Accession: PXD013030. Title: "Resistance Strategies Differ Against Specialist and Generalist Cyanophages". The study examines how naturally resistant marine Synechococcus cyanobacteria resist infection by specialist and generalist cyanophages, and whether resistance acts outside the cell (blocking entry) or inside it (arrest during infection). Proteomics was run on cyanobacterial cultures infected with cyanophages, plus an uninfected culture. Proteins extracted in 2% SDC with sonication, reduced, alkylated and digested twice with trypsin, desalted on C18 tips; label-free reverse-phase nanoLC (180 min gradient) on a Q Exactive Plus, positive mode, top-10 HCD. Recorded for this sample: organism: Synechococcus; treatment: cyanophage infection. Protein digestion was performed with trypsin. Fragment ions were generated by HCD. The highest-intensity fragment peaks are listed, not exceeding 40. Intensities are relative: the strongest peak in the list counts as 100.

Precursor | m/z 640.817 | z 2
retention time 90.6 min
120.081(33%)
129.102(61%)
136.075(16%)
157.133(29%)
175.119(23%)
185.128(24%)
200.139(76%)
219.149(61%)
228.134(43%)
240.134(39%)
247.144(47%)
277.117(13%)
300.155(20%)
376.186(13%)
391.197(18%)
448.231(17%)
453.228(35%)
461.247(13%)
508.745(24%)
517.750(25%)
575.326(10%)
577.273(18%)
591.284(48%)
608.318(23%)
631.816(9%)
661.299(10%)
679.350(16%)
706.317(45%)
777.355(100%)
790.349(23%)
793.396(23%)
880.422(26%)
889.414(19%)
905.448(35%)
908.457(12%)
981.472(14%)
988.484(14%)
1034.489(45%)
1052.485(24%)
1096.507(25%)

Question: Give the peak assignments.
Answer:
175.119 → y1 +R
448.231 → y4 +MAA
577.273 → y5 +E
706.317 → y6 +E
777.355 → y7 +A
905.448 → y8 +K
453.228 → y8(2+)
1034.489 → y9 +E
517.750 → y9(2+)
591.284 → y10(2+) +F
247.144 → b2 +VF
376.186 → b3 +E
508.745 → y9-H2O(2+)
219.149 → a2
631.816 → p-H2O(2+)
200.139 → internal KA
277.117 → internal FE
120.081 → immonium F

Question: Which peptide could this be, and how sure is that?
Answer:
* VFEKAEEMAAR - 99%

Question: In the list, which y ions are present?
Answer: y1, y4, y5, y6, y7, y8, y9 and y10.

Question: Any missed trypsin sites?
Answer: No cut occurred after K4, so the count is 1.

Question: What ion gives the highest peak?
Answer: The peak at m/z 777.355 is assigned to y7, which represents the last 7 residues (AEEMAAR), charge 1+.

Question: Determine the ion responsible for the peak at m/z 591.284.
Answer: The ion observed at m/z 591.284 is y10(2+). It represents the last 10 residues (FEKAEEMAAR), charge 2+.